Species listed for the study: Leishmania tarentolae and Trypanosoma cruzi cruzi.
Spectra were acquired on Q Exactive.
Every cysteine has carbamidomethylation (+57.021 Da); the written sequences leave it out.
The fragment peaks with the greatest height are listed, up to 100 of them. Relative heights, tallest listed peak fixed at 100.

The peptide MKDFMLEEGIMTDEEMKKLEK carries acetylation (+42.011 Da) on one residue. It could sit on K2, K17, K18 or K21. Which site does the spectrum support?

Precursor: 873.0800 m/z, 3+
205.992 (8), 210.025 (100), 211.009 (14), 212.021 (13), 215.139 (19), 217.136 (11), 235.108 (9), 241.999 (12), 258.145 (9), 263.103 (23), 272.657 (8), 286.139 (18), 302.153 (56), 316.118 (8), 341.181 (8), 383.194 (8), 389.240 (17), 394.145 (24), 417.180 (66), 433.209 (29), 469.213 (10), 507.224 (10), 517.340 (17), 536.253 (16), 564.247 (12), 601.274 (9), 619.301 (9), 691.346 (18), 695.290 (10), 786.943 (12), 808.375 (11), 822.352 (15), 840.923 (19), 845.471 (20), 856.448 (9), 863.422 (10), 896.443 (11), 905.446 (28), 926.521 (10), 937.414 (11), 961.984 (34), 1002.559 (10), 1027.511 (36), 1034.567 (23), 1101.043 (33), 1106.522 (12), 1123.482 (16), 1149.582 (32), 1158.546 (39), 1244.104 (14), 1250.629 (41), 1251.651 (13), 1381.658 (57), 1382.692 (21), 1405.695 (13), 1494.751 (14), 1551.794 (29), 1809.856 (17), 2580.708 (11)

Agreement with b2 at 302.153, b3 at 417.180 and y11 at 1381.658 is found for K2 but not for K17. Agreement with b2 at 302.153, b3 at 417.180 and y11 at 1381.658 is found for K2 but not for K18. Modification at K2 explains b2 at 302.153, b3 at 417.180 and y11 at 1381.658; modification at K21 does not. The modified residue is K2: MK(ac)DFMLEEGIMTDEEMKKLEK.

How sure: firm
Peak annotations:
internal DF-CO 235.108
y2-H2O 258.145
internal DF 263.103
internal K(ac)D 286.139
b2 302.153
internal EEG 316.118
y3 389.240
internal DFM 394.145
b3 417.180
internal K(ac)DF 433.209
b7++ 469.213
internal DFML 507.224
y4 517.340
a4 536.253
b4 564.247
y11++ 691.346
b5 695.290
b6 808.375
y14++ 840.923
y15-H2O++ 896.443
y15++ 905.446
b7 937.414
y16++ 961.984
y17++ 1027.511
y8 1034.567
y18++ 1101.043
b9 1123.482
y9 1149.582
y19++ 1158.546
y10 1250.629
y10 isotope 1251.651
y11 1381.658
y12 1494.751
y13 1551.794
y15 1809.856